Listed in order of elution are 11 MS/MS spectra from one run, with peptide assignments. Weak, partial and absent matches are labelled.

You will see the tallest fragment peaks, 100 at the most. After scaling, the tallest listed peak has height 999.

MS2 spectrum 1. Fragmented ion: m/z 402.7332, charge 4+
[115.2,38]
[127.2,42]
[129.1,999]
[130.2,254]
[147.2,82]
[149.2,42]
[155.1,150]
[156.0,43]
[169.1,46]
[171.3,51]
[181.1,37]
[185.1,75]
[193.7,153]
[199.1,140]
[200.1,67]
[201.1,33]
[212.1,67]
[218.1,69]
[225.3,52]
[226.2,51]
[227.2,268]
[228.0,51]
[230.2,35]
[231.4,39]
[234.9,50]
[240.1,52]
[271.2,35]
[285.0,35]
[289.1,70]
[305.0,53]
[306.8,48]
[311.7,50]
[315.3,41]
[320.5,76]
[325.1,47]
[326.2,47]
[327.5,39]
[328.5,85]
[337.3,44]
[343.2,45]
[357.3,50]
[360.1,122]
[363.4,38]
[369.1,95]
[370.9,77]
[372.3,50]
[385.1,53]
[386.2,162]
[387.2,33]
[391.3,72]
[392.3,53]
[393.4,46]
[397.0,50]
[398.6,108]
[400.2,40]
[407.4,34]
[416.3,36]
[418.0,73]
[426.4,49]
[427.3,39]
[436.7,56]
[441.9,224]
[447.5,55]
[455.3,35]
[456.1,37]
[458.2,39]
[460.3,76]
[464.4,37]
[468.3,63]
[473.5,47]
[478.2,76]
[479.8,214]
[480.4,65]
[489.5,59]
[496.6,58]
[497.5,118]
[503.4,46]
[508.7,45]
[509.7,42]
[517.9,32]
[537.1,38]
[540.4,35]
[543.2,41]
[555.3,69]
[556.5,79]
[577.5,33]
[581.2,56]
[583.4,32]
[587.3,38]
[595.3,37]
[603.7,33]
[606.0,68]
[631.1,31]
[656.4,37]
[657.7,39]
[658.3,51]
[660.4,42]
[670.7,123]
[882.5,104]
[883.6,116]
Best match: (carb)-KPEVTKPEAAKPAAK
ID confidence: 0.85
Formula: C71H122N20O22; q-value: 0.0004; Protein match: Serine-type D-alanyl-D-alanine carboxypeptidase (TK0001_4910, A0A2N9AVX1); Protein positions: 473-487
Peaks accounted for: y1-H2O = 129.1 | y1 = 147.2 | y4(2+) = 193.7 | y2 = 218.1 | y4 = 386.2 | y4 iso1 = 387.2 | y9(2+) = 441.9 | y14(3+) = 479.8 | y7 = 656.4 | y13(2+) = 670.7 | y9 = 882.5

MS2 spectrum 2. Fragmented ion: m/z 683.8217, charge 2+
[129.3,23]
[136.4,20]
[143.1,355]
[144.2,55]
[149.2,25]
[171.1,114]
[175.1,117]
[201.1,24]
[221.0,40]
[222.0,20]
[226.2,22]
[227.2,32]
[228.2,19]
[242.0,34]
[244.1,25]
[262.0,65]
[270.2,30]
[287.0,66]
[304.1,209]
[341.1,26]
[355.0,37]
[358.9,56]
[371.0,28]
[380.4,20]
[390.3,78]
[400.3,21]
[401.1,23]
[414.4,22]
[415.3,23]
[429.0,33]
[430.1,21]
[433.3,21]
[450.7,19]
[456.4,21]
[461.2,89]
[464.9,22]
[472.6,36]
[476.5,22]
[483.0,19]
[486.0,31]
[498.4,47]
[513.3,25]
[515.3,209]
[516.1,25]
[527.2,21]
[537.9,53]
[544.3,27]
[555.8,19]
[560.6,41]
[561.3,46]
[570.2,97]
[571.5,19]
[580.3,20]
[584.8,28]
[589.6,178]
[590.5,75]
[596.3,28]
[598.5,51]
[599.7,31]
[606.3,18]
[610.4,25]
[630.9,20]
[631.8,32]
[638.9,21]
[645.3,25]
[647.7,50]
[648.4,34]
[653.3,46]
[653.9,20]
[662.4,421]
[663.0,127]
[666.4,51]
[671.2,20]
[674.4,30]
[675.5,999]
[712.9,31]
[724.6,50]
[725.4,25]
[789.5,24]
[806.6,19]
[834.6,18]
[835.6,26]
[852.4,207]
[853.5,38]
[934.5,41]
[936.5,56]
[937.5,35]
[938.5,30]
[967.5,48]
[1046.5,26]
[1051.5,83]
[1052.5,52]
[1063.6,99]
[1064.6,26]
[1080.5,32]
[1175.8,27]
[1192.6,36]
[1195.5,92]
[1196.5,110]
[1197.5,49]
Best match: (carb)-SRIDQYQEER
ID confidence: 0.75
Peaks accounted for: y1 = 175.1 | b2-NH3 = 270.2 | y2 = 304.1 | b3 = 400.3 | y3-H2O = 415.3 | y3 = 433.3 | b4 = 515.3 | y4-NH3 = 544.3 | y4 = 561.3 | y6 = 852.4 | y6 iso1 = 853.5 | b7 = 934.5 | y7 = 967.5 | b8-NH3 = 1046.5 | b8 = 1063.6 | b8 iso1 = 1064.6 | y8 = 1080.5 | b9 = 1192.6

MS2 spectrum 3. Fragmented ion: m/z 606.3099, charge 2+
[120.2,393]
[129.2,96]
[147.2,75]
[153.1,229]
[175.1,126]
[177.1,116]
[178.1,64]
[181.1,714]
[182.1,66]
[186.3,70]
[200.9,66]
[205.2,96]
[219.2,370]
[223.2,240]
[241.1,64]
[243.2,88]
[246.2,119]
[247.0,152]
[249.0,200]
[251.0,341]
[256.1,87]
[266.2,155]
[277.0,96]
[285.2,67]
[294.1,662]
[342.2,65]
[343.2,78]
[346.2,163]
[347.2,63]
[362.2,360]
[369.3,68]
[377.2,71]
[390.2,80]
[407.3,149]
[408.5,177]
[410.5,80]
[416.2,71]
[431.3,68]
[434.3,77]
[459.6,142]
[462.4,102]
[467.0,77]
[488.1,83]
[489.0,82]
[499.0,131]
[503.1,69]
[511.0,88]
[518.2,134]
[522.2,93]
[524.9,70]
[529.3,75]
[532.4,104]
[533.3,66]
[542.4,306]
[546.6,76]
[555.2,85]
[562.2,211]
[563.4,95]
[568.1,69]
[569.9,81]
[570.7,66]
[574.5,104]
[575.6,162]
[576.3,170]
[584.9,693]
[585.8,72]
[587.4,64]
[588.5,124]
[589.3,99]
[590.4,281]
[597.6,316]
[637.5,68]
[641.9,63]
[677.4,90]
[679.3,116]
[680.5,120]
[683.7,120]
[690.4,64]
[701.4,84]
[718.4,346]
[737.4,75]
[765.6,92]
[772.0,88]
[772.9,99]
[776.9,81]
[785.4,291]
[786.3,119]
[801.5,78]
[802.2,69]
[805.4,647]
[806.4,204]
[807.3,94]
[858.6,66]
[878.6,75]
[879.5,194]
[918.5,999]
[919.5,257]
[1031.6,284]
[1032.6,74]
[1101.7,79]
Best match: (carb)-HILSQGAEGTR
ID confidence: 0.85
Formula: C49H82N18O18; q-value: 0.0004
Peaks accounted for: a1 = 153.1 | y1 = 175.1 | b1 = 181.1 | a2 = 266.2 | b2 = 294.1 | b3 = 407.3 | y4 = 462.4 | y6 = 590.4 | p-H2O(2+) = 597.6 | b6 = 679.3 | y7 = 718.4 | y8 = 805.4 | y8 iso1 = 806.4 | b8 = 879.5 | y9 = 918.5 | y10 = 1031.6 | y10 iso1 = 1032.6

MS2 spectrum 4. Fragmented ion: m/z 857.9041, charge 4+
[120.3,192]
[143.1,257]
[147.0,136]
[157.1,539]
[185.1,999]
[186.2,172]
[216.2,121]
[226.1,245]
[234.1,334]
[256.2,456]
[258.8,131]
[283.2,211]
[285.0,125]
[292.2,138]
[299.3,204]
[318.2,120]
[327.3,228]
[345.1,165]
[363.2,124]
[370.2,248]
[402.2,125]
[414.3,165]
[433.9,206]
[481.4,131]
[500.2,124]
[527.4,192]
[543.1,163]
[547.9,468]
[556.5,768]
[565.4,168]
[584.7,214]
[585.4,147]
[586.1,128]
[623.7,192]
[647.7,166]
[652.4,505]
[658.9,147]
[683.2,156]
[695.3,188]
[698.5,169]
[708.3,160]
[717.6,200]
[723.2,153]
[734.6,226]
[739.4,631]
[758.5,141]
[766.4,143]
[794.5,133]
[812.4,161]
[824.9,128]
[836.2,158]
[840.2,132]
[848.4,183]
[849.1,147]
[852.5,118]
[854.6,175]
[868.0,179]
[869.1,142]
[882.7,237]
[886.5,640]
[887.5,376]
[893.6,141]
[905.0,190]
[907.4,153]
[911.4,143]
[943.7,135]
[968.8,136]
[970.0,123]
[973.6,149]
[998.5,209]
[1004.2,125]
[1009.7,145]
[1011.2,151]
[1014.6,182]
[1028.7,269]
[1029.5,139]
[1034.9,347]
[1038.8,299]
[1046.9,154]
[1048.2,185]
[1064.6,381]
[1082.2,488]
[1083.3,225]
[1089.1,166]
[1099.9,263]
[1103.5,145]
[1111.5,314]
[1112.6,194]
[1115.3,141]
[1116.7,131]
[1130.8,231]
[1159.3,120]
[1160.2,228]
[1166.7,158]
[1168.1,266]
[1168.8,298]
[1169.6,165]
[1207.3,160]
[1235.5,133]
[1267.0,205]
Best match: IAAAAEAEGITVHKGGTYVC(cam)MEGPQFSSMAESK as its M+1 isotope
ID confidence: 0.85
Formula: C146H231N39O50S3; Protein match: S-methyl-5'-thioadenosine phosphorylase (mtnP, A0AAX3WB10); Protein positions: 141-173
Peaks accounted for: y1 = 147.0 | a2 = 157.1 | b2 = 185.1 | y2 = 234.1 | b3 = 256.2 | y5(2+) = 283.2 | b4 = 327.3 | y3 = 363.2 | b6 = 527.4 | y10(2+) = 556.5 | y5 = 565.4 | y6 = 652.4 | y7 = 739.4 | b9-H2O = 766.4 | y8 = 886.5 | y8 iso1 = 887.5 | b11 = 998.5 | y9 = 1014.6 | y29(3+) = 1034.9 | y31(3+) = 1082.2 | y10 = 1111.5 | y10 iso1 = 1112.6 | b22(2+) = 1130.8 | b23(2+) = 1159.3

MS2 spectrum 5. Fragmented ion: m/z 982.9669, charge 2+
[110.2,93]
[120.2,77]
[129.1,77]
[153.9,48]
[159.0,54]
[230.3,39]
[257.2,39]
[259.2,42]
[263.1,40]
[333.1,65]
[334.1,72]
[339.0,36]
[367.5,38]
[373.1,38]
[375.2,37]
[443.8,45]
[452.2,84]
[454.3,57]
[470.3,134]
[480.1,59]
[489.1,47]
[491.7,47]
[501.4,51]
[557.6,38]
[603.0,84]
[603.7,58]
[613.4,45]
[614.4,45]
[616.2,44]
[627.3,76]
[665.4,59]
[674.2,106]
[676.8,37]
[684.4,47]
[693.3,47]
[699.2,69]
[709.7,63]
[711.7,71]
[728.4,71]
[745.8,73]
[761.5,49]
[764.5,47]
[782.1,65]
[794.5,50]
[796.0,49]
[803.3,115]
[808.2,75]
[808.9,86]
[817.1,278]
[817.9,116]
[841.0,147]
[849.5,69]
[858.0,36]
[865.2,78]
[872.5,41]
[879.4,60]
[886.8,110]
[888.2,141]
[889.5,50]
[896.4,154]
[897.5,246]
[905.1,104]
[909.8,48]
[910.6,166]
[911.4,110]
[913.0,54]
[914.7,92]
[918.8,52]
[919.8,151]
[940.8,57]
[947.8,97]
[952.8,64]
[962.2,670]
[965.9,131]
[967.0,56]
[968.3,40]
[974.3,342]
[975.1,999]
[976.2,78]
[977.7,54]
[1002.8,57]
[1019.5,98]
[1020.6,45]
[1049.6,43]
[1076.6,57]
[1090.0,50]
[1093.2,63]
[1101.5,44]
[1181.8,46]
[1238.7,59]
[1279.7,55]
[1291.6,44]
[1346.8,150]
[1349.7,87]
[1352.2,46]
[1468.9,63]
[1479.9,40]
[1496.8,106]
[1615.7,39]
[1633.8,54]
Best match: unassigned

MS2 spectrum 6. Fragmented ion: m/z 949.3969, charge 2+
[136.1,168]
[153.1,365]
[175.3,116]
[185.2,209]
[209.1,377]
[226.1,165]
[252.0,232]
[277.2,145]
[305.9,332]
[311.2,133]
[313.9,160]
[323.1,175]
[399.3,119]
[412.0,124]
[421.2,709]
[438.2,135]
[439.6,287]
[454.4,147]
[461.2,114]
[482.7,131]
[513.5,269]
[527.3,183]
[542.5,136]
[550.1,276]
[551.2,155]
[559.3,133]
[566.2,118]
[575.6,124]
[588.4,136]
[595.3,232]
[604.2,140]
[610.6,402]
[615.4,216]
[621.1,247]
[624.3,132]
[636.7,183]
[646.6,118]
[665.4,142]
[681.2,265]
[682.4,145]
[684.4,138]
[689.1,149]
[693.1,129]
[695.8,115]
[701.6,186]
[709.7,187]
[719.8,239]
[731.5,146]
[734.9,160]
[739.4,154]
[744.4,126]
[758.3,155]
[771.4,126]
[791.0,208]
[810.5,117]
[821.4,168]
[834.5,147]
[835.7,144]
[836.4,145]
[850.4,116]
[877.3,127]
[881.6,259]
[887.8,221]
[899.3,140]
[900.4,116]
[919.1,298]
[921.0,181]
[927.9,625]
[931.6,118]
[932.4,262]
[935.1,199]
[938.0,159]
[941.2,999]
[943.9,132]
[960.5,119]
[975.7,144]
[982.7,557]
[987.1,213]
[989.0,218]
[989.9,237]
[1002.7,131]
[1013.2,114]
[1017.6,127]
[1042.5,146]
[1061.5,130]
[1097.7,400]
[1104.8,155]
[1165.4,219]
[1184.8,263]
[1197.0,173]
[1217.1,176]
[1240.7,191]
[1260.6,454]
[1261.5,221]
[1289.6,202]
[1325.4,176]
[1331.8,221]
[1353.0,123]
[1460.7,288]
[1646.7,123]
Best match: (carb)-HAADEAYDTAEDIYDR
ID confidence: 0.90
Formula: C79H112N22O33; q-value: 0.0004; Protein match: CsbD family protein (KEC54_14145, A0A1P8QU50); Protein positions: 57-72
Peaks accounted for: imm. Y = 136.1 | a1 = 153.1 | y1 = 175.3 | b2 = 252.0 | b3 = 323.1 | b4 = 438.2 | y4 = 566.2 | y6 = 810.5 | y7 = 881.6 | y8 = 982.7 | b9 = 1017.6 | y9 = 1097.7 | y10 = 1260.6 | y10 iso1 = 1261.5 | y11 = 1331.8 | y12 = 1460.7 | y14 = 1646.7

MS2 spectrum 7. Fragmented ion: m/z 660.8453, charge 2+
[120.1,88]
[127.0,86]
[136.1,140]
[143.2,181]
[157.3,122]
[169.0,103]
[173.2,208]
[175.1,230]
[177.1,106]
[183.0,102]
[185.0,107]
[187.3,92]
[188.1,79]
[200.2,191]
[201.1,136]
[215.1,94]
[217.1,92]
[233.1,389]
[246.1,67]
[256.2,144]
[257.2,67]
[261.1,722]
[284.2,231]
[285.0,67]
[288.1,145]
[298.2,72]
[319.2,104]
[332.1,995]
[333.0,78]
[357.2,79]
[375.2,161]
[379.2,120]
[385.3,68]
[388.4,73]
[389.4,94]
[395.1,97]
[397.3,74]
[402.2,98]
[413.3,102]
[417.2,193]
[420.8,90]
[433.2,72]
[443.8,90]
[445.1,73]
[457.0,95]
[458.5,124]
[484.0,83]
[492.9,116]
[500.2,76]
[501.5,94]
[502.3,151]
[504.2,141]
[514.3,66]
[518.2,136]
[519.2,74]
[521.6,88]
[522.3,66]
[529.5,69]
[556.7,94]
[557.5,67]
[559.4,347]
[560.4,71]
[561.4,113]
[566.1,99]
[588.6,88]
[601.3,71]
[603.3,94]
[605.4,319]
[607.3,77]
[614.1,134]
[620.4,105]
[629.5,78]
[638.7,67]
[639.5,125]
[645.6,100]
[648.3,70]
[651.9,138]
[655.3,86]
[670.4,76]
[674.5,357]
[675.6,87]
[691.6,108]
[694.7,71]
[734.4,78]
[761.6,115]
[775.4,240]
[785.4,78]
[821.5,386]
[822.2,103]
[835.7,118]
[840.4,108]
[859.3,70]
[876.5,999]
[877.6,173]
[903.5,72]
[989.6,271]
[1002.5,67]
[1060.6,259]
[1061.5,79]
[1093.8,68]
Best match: MEAITTN(deam)GITLR
ID confidence: 0.98
Formula: C55H97N15O20S; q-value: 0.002; Protein match: NADH-quinone oxidoreductase subunit C (nuoC, A9W1N1); Protein positions: 1-12
Peaks accounted for: y1 = 175.1 | a2 = 233.1 | b2 = 261.1 | y2 = 288.1 | b3 = 332.1 | y7(2+) = 388.4 | y3 = 389.4 | a4 = 417.2 | b4 = 445.1 | y4 = 502.3 | a5 = 518.2 | y5 = 559.4 | y5 iso1 = 560.4 | p-H2O(2+) = 651.9 | y6 = 674.5 | y6 iso1 = 675.6 | a7 = 734.4 | y7 = 775.4 | y8 = 876.5 | y8 iso1 = 877.6 | y9 = 989.6 | y10 = 1060.6 | y10 iso1 = 1061.5

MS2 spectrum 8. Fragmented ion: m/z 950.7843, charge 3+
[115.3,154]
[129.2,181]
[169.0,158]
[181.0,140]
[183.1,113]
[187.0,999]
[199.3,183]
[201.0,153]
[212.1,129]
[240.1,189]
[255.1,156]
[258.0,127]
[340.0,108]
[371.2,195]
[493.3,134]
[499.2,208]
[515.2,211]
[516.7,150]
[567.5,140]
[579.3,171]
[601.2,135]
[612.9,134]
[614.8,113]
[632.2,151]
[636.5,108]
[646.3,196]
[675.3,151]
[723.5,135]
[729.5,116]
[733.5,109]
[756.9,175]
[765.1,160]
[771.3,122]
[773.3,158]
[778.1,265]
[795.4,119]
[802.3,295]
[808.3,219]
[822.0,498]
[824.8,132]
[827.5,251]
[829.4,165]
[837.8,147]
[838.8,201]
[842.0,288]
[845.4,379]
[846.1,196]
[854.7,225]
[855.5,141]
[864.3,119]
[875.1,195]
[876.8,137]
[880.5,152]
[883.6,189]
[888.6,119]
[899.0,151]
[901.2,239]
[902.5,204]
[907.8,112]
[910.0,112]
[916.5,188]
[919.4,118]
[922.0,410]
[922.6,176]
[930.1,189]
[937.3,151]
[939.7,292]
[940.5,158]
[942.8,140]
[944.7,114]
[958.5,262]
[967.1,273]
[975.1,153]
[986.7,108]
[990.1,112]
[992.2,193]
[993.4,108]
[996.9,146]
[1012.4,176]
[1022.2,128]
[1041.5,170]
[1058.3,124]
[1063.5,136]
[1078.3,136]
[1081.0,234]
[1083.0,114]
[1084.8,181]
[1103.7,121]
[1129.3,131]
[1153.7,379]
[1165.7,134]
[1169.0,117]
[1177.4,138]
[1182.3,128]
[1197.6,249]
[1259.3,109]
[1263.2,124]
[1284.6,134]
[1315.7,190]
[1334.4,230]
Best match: MPAAGAFSPQYGELN(deam)GSAHGPIHVAAMPA
ID confidence: 0.30
Peaks accounted for: y2 = 187.0 | b4 = 371.2 | b6 = 499.2 | b7 = 646.3 | b10-H2O = 940.5 | b10 = 958.5 | y12-H2O = 1153.7 | y14 = 1315.7

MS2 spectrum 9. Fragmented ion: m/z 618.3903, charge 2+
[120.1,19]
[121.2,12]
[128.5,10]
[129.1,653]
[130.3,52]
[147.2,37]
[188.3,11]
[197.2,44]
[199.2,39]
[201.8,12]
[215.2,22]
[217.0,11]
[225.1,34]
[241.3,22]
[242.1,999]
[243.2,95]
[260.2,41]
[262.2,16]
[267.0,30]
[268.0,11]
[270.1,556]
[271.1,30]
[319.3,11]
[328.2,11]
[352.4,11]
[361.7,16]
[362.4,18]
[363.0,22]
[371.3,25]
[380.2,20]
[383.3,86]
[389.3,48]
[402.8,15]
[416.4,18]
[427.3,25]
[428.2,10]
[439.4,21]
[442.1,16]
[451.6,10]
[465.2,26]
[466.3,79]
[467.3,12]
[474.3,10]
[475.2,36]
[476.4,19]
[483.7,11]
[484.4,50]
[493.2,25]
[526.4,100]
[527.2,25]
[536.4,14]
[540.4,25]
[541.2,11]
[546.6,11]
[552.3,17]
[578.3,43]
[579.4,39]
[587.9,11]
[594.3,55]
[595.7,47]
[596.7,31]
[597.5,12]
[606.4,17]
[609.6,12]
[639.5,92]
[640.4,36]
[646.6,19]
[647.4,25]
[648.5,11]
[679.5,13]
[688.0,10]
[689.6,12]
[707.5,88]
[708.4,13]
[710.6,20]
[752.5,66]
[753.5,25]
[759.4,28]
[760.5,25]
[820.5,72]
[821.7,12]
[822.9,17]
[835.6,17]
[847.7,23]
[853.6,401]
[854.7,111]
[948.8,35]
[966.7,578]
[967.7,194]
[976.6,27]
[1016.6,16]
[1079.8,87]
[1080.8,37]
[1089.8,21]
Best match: (cam)-VLITLLHELK
ID confidence: 0.80
Peaks accounted for: a1 = 129.1 | y1 = 147.2 | a2 = 242.1 | y2 = 260.2 | b2 = 270.1 | y3-H2O = 371.3 | b3 = 383.3 | y3 = 389.3 | b4-H2O = 466.3 | b4-H2O iso1 = 467.3 | b4 = 484.4 | y4 = 526.4 | y4 iso1 = 527.2 | y9(2+) = 540.4 | y5 = 639.5 | y5 iso1 = 640.4 | y6 = 752.5 | y6 iso1 = 753.5 | y7 = 853.6 | y7 iso1 = 854.7 | y8 = 966.7 | y8 iso1 = 967.7 | b8 = 976.6 | y9 = 1079.8 | y9 iso1 = 1080.8 | b9 = 1089.8

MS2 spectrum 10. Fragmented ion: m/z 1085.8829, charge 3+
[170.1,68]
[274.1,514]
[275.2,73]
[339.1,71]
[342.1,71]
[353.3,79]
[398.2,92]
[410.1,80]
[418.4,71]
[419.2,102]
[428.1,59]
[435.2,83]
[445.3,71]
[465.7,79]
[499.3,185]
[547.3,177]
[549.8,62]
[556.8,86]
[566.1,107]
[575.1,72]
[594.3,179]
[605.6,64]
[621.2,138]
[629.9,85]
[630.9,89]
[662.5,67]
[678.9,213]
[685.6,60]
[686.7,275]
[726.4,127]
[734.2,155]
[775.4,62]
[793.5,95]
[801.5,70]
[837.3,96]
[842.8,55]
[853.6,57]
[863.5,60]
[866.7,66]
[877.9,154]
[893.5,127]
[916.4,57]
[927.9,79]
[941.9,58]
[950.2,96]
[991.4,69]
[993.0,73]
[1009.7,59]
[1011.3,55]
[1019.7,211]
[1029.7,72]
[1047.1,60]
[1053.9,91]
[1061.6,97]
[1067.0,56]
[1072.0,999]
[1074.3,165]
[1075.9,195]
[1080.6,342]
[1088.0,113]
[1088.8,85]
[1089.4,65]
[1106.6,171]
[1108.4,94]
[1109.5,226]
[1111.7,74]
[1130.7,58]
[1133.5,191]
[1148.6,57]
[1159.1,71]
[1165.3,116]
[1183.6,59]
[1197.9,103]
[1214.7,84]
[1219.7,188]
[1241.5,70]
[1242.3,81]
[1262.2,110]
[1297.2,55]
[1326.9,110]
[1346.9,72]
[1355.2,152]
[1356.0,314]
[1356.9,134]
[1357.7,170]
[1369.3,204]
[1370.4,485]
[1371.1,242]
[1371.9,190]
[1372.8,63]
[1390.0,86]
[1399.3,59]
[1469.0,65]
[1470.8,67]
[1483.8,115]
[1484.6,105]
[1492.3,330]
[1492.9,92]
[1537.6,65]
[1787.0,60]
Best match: (carb)-YANGRPVEVTQIVLSTQHLDESLDSADVR
ID confidence: 0.60
Peaks accounted for: y2 = 274.1 | y5 = 547.3 | b10(2+) = 566.1 | b11(2+) = 629.9 | y6 = 662.5 | y12(2+) = 678.9 | b12(2+) = 686.7 | y7 = 775.4 | y14(2+) = 793.5 | b7 = 801.5 | y15(2+) = 837.3 | b16-H2O(2+) or b16-NH3(2+) = 877.9 | y16(2+) = 893.5 | b9 = 1029.7 | b19(2+) = 1075.9 | y10 = 1106.6 | b10 = 1130.7 | b20(2+) = 1133.5 | b21(2+) = 1197.9 | y11 = 1219.7 | b22(2+) = 1241.5 | b24(2+) = 1355.2 | b25-H2O(2+) = 1390.0 | b13 = 1470.8

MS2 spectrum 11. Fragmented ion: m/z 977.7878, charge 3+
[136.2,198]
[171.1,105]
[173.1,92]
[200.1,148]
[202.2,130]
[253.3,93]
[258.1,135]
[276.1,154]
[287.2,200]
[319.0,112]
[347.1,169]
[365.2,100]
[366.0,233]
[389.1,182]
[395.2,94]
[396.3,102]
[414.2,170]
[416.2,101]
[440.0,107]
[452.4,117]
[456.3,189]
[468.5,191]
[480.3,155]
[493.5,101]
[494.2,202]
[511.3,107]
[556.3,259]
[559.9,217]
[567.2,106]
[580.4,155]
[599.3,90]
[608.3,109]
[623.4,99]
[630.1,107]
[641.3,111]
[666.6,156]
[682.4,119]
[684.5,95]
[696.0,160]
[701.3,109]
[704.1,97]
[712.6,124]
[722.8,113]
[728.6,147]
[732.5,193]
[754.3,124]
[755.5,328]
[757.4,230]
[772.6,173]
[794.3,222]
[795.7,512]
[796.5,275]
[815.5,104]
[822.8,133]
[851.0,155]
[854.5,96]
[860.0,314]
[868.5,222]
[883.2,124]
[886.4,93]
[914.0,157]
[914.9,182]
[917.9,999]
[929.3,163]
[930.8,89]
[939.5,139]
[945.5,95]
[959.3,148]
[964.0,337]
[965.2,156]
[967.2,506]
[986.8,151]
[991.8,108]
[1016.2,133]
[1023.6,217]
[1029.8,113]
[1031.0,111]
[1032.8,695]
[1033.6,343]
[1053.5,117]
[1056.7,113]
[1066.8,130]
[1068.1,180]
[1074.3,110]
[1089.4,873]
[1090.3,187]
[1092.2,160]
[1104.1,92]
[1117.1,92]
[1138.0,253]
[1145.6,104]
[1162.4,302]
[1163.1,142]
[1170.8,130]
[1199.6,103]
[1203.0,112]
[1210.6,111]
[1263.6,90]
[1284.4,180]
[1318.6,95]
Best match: (carb)-ASYDQFLMVDEPEGGRADEGLQSVFK
ID confidence: 0.85
Formula: C127H191N33O45S; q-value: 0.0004; Protein match: DNA-directed RNA polymerase subunit beta (rpoB, A9W8N8); Protein positions: 33-58
Peaks accounted for: imm. Y = 136.2 | b2 = 202.2 | b3-H2O = 347.1 | b3 = 365.2 | y4 or b4 = 480.3 | y5 or b5 = 608.3 | y13(2+) = 682.4 | b6 = 755.5 | y15(2+) = 795.7 | y16(2+) = 860.0 | b7 = 868.5 | y17(2+) = 917.9 | y18(2+) = 967.2 | y19(2+) = 1032.8 | y20(2+) = 1089.4 | b21(2+) or y21(2+) = 1162.4 | y23(2+) = 1284.4

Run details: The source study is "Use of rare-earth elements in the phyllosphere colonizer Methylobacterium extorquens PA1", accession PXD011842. Derived from Methylorubrum extorquens PA1. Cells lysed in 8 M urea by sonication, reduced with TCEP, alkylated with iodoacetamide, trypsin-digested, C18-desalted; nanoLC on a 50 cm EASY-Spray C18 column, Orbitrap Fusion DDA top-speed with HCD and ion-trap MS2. Conditions of this sample: strain: PA1; material: bacterial cells. Digestion of the proteins employed trypsin. Instrument: Orbitrap Fusion; fragmentation: HCD. Fragment m/z values are accurate only to about 0.5.